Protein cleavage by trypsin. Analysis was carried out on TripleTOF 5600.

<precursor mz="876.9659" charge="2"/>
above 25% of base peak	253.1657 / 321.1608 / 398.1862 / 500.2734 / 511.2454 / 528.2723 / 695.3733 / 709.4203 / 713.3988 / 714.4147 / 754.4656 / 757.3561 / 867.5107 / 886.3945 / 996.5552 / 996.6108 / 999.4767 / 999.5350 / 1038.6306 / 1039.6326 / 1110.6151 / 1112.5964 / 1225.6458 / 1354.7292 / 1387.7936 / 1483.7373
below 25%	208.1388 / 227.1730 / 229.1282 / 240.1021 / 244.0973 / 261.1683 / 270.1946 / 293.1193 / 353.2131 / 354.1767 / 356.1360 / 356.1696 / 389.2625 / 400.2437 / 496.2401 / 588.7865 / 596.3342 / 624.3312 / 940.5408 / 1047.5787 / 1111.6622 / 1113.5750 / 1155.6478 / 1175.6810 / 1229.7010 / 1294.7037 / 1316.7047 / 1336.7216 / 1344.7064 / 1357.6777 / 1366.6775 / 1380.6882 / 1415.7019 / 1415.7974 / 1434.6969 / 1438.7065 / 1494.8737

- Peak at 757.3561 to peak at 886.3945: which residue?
  A difference of 129.0384 is observed; it matches glutamate (E), residue mass 129.0426.

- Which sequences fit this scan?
  1. LREELLLENFSAYR, high

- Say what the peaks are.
  b(2)-NH3 253.1657
b(2) 270.1946
y(4) 496.2401
b(4)-NH3 511.2454
b(4) 528.2723
b(5)-NH3 624.3312
y(6) 757.3561
b(7) 867.5107
y(7) 886.3945
b(8) 996.5552
y(8) 999.4767
b(9) 1110.6151
y(10) 1225.6458
a(11) 1316.7047
b(11) 1344.7064
y(12) 1483.7373

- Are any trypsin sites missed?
  Yes, 1: after R2.

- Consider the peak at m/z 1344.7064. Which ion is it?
  m/z 1344.7064 = b(11); the first 11 residues (LREELLLENFS), charge 1+.